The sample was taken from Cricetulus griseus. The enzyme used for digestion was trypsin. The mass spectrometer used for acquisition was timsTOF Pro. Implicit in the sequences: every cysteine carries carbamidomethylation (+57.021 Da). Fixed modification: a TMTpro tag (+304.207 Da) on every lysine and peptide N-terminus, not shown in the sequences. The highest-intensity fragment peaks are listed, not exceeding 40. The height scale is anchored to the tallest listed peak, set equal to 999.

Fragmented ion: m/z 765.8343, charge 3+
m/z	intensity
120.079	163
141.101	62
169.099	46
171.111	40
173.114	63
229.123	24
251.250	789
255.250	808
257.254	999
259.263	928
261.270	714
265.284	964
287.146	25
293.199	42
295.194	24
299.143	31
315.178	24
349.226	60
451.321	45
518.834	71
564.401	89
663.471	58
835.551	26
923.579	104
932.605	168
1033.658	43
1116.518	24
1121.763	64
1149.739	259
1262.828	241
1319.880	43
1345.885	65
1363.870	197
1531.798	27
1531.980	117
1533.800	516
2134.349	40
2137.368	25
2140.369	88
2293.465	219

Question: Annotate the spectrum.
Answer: 451.321 y1 +K, 564.401 y2 +L, 663.471 y3 +V, 835.551 y5 +AT, 932.605 y6 +P, 1033.658 y7 +T, 923.579 b3 +AKD, 518.834 b4 2+ +L, 1149.739 b5 +I, 1262.828 b6 +I, 1363.870 b7 +T, 1531.980 b9 +PA, 1345.885 b7-H2O

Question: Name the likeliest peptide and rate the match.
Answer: AKDLIITPATVLK [0.99]

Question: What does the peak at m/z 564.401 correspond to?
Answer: You are looking at y2 at m/z 564.401, which corresponds to the last 2 residues (LK), charge 1+.